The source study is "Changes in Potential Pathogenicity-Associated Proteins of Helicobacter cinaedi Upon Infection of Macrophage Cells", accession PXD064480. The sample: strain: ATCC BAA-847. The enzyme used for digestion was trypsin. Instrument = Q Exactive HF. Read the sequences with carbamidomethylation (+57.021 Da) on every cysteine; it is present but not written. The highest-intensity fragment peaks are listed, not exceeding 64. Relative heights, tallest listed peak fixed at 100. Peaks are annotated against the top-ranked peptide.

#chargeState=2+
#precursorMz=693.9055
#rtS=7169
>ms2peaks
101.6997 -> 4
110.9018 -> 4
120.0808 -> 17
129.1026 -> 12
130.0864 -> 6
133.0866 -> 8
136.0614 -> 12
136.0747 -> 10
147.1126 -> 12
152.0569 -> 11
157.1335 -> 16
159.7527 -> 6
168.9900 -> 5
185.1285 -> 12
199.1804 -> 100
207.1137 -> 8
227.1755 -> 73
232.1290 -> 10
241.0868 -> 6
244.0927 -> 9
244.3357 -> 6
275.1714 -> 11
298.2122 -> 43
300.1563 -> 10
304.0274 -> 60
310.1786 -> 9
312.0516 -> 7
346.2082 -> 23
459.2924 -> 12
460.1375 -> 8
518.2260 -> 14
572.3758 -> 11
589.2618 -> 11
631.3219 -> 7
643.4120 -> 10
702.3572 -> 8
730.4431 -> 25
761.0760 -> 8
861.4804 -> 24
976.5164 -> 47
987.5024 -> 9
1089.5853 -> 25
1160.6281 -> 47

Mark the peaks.
y1 +K at 147.1126, y3 +GA at 275.1714, y4 +A at 346.2082, y5 +I at 459.2924, y6 +L at 572.3758, y7 +A at 643.4120, y8 +S at 730.4431, y9 +M at 861.4804, y10 +D at 976.5164, y11 +L at 1089.5853, y12 +A at 1160.6281, b2 +LI at 227.1755, b3 +A at 298.2122, y1-H2O at 129.1026, y1-NH3 at 130.0864, a2 at 199.1804, int(IA-CO) at 157.1335, int(IA) at 185.1285, int(ALD) at 300.1563

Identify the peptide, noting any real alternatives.
LIALDMSALIAGAK
Estimated probability: 0.99

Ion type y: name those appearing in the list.
y1, y3, y4, y5, y6, y7, y8, y9, y10, y11 and y12.